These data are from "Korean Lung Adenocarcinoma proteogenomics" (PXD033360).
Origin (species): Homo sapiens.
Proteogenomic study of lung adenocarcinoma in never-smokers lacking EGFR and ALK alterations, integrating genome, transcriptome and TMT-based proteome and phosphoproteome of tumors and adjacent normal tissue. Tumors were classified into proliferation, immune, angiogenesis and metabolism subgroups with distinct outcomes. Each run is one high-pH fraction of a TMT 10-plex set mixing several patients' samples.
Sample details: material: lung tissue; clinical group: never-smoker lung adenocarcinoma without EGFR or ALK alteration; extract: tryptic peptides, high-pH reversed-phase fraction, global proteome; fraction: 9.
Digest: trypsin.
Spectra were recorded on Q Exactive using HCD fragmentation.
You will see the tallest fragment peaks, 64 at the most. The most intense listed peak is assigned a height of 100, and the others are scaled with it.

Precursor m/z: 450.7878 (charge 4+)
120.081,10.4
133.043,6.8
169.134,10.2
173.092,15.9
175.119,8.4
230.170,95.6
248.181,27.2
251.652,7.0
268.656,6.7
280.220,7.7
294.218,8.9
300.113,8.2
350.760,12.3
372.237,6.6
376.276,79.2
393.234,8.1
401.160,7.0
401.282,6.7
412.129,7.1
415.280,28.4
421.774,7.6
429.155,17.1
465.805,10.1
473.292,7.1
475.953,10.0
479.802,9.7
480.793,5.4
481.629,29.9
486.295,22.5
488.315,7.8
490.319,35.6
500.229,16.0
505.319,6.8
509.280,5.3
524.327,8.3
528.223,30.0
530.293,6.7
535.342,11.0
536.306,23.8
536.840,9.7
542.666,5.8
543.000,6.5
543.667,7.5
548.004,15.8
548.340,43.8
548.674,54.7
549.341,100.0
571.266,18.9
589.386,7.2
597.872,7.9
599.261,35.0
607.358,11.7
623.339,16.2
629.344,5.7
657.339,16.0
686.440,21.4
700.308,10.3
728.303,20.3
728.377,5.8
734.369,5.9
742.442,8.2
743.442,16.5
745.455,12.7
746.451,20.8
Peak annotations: 376.276 (y1+ +K(+229.16)), 490.319 (y2+ +N), 589.386 (y3+ +V), 686.440 (y4+ +P), 421.774 (y5++ +R), 486.295 (y6++ +E), 607.358 (y8++ +LE), 294.218 (b1++ +(+229.16)-K(+229.16)), 350.760 (b2++ +L), 415.280 (b3++ +E), 479.802 (b4++ +E), 372.237 (b5+++ +R), 473.292 (y2-NH3+), 549.341 (b5-NH3++), 597.872 (b6-NH3++), 230.170 (intact tag)
Matches:
#1 (+229.16)-K(+229.16)LEERPVNK(+229.16) - near certain
PTMs: a TMT 6/10/11-plex tag on the N-terminus, a TMT 6/10/11-plex tag on K1 and a TMT 6/10/11-plex tag on K9
Explained intensity: 41%
Backbone bonds with an ion: 8 of 8
Measured neutral mass: 1799.122 Da
Order not fixed by the main ion series: none